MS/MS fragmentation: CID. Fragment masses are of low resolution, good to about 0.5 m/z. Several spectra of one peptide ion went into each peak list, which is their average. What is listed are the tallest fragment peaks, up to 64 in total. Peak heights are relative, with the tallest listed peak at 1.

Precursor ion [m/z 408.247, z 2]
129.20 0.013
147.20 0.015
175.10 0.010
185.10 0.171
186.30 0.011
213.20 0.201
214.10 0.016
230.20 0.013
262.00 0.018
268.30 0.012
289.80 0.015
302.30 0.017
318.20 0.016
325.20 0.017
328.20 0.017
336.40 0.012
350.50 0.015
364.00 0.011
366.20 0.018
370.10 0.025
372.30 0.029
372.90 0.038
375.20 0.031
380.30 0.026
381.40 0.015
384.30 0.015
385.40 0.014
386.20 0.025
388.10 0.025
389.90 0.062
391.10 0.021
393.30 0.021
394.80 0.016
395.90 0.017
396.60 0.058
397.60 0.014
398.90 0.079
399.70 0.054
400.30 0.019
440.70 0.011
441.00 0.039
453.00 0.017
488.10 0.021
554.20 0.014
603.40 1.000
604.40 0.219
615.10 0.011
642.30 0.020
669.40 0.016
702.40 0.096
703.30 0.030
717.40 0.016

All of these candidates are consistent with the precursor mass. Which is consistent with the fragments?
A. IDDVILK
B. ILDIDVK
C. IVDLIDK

Choice C, IVDLIDK. Matches among the b and y ions: 4 for A, 3 for B and 12 for C.

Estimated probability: 0.99
Marked peaks: y5 at 603.40; y5 13C at 604.40; b2 at 213.20; a2 at 185.10; y6 at 702.40; y3 at 375.20; y6 13C at 703.30; y4 at 488.10